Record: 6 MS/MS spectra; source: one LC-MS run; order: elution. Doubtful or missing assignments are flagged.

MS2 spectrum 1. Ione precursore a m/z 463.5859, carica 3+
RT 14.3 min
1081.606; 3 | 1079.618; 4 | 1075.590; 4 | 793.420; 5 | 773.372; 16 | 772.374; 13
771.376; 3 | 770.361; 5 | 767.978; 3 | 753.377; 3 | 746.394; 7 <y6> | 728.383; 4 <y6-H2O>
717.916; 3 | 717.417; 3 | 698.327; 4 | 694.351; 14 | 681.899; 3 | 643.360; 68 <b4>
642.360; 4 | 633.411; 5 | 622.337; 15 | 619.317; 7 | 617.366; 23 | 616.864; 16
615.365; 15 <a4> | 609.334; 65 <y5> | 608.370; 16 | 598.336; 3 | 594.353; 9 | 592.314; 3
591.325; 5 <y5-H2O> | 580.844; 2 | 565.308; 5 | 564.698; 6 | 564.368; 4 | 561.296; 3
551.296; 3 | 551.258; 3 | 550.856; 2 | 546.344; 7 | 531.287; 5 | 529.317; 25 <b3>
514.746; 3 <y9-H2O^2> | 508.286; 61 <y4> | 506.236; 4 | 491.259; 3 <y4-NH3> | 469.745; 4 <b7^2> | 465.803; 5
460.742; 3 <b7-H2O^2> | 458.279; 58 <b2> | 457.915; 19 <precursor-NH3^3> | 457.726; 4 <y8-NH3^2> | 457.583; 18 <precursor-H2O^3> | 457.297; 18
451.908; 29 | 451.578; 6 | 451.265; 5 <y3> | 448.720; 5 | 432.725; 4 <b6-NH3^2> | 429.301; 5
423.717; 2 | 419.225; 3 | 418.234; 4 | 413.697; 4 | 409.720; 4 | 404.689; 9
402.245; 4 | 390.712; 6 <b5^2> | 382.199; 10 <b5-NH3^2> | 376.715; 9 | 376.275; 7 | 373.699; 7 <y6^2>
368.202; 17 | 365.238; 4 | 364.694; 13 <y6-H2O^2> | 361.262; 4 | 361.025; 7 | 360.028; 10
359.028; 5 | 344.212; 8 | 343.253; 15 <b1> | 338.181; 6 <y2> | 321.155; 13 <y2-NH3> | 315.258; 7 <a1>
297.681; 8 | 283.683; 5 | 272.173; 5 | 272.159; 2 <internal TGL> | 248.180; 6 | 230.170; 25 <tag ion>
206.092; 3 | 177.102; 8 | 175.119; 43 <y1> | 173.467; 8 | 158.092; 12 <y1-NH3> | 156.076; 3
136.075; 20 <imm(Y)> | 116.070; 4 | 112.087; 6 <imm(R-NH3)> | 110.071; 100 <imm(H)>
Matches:
- [TMT6plex]-LN[Deamidated]ANHTGLYR: 0.98
Theoretical neutral mass: 1387.7411 Da; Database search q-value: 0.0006

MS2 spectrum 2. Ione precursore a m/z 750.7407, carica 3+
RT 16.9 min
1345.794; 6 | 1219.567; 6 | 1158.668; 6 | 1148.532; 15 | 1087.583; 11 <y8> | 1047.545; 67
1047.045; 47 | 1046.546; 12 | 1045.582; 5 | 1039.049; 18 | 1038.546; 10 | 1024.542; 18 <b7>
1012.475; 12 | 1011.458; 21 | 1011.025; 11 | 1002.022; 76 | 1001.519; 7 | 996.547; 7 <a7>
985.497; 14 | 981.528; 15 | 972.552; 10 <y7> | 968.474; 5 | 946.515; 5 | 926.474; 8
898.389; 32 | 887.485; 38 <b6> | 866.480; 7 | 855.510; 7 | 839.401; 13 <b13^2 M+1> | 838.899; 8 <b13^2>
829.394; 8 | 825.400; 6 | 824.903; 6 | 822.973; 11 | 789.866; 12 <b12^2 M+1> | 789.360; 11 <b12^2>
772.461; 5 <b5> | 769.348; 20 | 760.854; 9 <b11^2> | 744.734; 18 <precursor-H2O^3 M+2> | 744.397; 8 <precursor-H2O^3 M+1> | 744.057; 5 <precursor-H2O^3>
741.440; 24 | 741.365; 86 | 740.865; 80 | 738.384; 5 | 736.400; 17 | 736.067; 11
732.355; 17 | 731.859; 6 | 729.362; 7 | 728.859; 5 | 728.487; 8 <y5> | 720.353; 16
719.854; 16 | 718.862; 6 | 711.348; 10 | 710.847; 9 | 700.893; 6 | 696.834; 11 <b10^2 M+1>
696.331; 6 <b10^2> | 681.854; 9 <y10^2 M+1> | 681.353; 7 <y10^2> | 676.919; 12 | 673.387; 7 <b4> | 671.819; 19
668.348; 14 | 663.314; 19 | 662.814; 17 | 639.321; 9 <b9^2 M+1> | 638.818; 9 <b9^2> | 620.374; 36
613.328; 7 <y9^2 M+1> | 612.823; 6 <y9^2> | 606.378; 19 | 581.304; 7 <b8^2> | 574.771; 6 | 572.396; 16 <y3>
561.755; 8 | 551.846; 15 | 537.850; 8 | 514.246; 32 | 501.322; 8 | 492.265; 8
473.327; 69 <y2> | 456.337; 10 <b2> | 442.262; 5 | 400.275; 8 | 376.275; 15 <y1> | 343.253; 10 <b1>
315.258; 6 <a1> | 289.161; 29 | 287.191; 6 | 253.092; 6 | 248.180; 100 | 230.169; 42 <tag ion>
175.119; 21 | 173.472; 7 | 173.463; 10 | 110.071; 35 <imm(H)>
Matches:
- [TMT6plex]-IIGC[Carbamidomethyl]VDHHDDEGVVPK[TMT6plex] picked at isotope +2: 0.90
Theoretical neutral mass: 2247.1723 Da; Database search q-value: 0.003

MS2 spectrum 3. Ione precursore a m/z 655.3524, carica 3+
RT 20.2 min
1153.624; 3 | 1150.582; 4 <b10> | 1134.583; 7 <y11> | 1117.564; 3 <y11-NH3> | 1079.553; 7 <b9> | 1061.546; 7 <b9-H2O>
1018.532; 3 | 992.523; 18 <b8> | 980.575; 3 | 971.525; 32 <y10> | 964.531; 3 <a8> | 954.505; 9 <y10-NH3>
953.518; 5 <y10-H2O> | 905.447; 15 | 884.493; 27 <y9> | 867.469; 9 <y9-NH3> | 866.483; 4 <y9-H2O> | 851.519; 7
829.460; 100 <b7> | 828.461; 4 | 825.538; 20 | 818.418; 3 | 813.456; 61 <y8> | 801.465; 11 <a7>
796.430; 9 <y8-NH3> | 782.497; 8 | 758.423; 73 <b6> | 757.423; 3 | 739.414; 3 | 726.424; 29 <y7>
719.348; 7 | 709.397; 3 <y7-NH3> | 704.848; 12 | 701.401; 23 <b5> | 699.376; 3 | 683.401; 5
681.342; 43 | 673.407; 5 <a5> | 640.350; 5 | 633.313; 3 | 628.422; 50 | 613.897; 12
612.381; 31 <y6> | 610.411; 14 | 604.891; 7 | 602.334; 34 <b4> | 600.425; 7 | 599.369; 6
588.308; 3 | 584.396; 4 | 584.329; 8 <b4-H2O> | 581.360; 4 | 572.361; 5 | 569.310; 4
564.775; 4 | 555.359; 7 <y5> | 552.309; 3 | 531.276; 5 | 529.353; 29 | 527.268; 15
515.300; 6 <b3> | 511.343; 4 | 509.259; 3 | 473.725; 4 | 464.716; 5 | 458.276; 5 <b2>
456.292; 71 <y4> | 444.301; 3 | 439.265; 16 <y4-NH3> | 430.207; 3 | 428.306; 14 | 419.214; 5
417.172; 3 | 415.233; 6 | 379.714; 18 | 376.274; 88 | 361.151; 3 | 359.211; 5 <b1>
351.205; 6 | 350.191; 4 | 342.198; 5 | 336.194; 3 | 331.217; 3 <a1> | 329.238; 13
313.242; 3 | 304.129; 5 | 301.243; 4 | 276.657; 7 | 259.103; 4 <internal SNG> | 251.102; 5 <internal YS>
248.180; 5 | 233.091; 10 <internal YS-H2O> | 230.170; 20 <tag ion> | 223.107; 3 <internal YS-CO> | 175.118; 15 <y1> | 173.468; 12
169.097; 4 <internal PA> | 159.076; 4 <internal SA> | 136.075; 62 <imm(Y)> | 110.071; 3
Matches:
- [TMT6plex]-EVGSVGAYSASNGVPAIR picked at isotope +1: 0.99
Theoretical neutral mass: 1962.0373 Da; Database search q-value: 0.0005

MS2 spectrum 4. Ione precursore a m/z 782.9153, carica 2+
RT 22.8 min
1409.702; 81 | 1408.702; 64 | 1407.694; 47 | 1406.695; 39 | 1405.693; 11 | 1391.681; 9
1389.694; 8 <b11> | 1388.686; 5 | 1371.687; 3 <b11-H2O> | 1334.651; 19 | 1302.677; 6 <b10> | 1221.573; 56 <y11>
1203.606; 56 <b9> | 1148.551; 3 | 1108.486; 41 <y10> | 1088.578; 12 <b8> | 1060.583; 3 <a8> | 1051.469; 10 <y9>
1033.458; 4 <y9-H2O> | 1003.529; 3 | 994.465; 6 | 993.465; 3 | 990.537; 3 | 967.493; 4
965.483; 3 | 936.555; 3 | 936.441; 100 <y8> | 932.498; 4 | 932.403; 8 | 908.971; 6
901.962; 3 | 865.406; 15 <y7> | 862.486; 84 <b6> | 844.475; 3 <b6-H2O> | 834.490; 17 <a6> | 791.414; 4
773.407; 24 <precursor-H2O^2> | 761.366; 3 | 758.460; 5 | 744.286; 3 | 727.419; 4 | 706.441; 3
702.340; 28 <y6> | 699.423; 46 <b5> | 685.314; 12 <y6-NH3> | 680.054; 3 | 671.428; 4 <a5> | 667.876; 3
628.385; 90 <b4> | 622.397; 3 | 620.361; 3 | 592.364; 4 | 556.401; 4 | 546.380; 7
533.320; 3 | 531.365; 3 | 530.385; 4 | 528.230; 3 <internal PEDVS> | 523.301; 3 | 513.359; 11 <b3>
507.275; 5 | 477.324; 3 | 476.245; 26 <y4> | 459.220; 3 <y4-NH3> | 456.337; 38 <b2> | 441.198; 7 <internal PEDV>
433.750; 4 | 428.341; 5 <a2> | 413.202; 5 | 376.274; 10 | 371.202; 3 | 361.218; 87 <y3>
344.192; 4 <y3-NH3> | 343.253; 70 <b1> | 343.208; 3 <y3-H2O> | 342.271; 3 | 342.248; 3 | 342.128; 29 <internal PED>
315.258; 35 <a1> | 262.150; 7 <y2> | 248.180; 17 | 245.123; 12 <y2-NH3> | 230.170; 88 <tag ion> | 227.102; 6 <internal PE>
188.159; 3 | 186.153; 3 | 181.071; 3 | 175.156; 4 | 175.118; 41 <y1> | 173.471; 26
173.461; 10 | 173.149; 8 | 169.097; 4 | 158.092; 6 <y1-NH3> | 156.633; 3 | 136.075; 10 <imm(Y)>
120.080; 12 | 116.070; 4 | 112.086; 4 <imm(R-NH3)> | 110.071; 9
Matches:
- [TMT6plex]-LLGDAYPEDVSR picked at isotope +1: 0.99
Theoretical neutral mass: 1562.8143 Da; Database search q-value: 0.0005

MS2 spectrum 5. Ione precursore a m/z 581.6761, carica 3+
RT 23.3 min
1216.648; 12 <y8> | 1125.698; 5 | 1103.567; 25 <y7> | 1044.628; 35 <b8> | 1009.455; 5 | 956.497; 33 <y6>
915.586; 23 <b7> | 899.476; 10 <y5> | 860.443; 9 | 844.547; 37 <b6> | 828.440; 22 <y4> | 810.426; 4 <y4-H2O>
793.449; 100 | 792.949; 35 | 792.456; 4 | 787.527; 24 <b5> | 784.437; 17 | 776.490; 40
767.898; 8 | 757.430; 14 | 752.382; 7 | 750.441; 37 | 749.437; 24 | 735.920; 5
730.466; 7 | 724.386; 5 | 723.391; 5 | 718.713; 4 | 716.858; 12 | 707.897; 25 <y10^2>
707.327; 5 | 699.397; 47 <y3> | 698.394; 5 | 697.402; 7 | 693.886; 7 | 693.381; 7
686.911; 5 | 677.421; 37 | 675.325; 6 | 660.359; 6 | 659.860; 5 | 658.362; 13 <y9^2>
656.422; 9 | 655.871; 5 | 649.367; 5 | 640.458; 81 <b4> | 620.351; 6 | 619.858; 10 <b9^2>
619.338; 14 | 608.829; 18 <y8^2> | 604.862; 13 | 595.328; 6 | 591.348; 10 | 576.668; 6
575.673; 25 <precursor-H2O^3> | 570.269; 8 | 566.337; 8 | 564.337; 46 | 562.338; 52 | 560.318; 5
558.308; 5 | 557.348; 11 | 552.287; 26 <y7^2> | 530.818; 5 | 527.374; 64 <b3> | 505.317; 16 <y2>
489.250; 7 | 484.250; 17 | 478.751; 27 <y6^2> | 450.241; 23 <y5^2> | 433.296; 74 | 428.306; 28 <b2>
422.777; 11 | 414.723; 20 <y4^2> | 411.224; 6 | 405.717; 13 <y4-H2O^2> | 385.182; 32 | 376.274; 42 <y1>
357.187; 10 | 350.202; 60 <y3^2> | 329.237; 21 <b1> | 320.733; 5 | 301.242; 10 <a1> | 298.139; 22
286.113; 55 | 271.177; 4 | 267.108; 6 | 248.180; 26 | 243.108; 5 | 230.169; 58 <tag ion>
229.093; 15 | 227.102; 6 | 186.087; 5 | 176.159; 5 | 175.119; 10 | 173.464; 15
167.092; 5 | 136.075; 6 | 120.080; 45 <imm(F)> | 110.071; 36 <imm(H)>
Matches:
- [TMT6plex]-VVVLFGAEH[Carbamidomethyl]EK[TMT6plex]: 0.50
- [TMT6plex]-VVVLFGAEHE[Carbamidomethyl]K[TMT6plex]: 0.25
- something unlisted: 0.25
These differ only in where the modification sits.

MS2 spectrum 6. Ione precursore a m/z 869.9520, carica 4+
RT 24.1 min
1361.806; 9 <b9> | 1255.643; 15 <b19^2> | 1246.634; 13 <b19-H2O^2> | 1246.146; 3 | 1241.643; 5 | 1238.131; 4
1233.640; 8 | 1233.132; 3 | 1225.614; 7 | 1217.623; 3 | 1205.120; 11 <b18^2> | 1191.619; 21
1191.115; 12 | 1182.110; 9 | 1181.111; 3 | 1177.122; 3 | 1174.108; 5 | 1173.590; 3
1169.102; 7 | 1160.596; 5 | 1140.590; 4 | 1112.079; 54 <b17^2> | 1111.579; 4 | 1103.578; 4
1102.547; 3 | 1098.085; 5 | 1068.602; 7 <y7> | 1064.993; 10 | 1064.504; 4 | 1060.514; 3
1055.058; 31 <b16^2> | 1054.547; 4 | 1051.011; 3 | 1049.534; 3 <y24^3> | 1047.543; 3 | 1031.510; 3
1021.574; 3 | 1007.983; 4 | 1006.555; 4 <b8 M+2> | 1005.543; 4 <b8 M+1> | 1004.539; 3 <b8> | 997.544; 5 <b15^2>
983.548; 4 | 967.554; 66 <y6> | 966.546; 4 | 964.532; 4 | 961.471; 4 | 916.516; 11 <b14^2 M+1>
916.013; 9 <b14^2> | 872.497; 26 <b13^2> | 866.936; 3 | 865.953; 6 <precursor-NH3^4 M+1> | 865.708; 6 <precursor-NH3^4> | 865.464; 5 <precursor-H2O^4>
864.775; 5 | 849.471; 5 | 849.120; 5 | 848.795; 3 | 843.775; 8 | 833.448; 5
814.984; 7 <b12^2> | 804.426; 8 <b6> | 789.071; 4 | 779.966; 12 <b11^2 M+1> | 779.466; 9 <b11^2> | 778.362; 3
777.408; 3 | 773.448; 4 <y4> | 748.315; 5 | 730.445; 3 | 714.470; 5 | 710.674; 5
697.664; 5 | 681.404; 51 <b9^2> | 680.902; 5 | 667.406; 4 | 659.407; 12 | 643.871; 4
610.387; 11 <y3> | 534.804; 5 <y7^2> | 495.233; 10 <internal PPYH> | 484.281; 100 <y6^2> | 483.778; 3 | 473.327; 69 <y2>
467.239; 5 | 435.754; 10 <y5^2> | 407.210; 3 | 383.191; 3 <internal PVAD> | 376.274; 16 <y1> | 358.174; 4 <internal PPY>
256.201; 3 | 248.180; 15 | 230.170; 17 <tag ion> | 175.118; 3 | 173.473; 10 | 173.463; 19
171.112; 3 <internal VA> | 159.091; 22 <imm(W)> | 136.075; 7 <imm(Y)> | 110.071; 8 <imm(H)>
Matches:
- [TMT6plex]-TSVSAESLK[TMT6plex]PVADSYDNWTPPYHPK[TMT6plex]: 0.90
Theoretical neutral mass: 3475.8232 Da; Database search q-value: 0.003

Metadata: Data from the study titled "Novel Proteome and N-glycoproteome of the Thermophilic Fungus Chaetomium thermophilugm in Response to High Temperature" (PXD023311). Sample organism: Thermochaetoides thermophila. Recorded for this sample: strain: CGMCC 3.17990; material: mycelium; medium: CCM medium; time: 3 days growth; temperature: 30, 50 and 55 °C mixed in one TMT set; fraction: 7. Enzymatic digestion was performed using trypsin. Peptides were fragmented with HCD and the spectra were recorded on Q Exactive Plus.